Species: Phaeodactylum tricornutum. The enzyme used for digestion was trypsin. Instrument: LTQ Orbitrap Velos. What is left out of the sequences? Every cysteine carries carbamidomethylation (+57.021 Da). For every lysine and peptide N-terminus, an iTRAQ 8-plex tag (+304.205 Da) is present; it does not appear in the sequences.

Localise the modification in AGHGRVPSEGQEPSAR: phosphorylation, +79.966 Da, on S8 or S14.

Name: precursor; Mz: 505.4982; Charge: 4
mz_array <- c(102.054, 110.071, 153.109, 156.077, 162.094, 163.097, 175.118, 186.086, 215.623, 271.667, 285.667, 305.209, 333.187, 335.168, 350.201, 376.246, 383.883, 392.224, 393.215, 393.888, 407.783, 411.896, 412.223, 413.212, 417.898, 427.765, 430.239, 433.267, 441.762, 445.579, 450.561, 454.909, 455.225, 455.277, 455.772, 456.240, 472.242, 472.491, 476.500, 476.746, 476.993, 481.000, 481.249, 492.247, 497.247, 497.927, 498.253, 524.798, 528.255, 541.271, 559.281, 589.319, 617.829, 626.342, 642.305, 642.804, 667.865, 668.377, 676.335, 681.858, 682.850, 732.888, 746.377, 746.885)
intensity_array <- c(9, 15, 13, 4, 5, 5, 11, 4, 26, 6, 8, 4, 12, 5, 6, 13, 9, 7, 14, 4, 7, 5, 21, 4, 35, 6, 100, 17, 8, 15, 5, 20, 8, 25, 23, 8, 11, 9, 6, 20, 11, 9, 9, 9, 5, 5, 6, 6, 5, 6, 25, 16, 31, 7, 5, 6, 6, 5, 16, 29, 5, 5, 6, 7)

Localized to S8: AGHGRVPS[+79.9663]EGQEPSAR. Ion(s) y4++ at 215.623, y4 at 430.239 and y5 at 559.281: match for S8, no match for S14.

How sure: very strong
Annotation: y4 430.239; b10-H3PO4++ 617.829; b11-H3PO4++ 681.858; y4++ 215.623; y5 559.281; b2 433.267; b9-H3PO4++ 589.319; y13-H3PO4++ 676.335; Imm-H 110.071; b1 376.246; y3 333.187; y1 175.118; precursor-H3PO4++++ 481.000; precursor-H3PO4++++ M+1 481.249; Imm-E 102.054; b3++ 285.667; b6++ 441.762; b5++ 392.224; b12-H3PO4++ M+1 746.885; y5-H2O 541.271; b8-H3PO4++ 524.798; b12-H3PO4++ 746.377; y6-H2O++ 335.168; intact tag 305.209; int. GQ 186.086; y4-NH3 413.212